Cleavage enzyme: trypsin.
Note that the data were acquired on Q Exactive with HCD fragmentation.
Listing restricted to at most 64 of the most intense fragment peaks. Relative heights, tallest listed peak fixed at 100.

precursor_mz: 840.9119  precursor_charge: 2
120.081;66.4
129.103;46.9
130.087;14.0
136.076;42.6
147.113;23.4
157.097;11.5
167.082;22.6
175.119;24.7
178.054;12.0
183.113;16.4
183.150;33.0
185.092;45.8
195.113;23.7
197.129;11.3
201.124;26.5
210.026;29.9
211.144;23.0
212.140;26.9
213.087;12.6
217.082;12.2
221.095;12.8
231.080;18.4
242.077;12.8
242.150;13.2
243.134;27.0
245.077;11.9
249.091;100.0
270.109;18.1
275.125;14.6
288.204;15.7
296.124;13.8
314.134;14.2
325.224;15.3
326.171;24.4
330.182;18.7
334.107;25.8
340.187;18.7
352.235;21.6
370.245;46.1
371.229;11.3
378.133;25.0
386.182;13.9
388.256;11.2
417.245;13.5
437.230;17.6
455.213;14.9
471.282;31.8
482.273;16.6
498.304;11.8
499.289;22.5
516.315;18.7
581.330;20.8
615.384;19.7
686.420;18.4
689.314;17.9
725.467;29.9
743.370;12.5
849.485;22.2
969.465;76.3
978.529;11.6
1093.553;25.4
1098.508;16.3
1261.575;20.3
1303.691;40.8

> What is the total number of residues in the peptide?
14 residues in total.

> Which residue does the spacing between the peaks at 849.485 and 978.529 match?
Observed 129.044, residue mass 129.043, matched to glutamate (E).

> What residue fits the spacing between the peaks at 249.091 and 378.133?
Taking the difference yields 129.042, in agreement with glutamate (E), residue mass 129.043.

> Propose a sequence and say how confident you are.
  M[Oxidation]TEPIDEYAVQQLK: 99%

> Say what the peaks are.
129.10: y1-18, 130.09: y1-17, 136.08: Y immonium, 147.11: y1, 185.09: b2-64, 221.10: a2, 231.08: b2-18, 249.09: b2, 314.13: b3-64, 326.17: internal PID, 340.19: internal EPI, 370.25: y3-18, 371.23: y3-17, 378.13: b3, 388.26: y3, 455.21: internal EPID, 498.30: y4-18, 499.29: y4-17, 516.32: y4, 615.38: y5, 686.42: y6, 689.31: internal PIDEYA, 849.49: y7, 978.53: y8, 1093.55: y9, 1303.69: y11

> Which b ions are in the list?
b2 and b3.

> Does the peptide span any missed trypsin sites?
No, none.

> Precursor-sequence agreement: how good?
That is an error of +1.0 ppm, since the calculated m/z is 840.9111.

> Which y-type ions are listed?
y1, y3, y4, y5, y6, y7, y8, y9 and y11.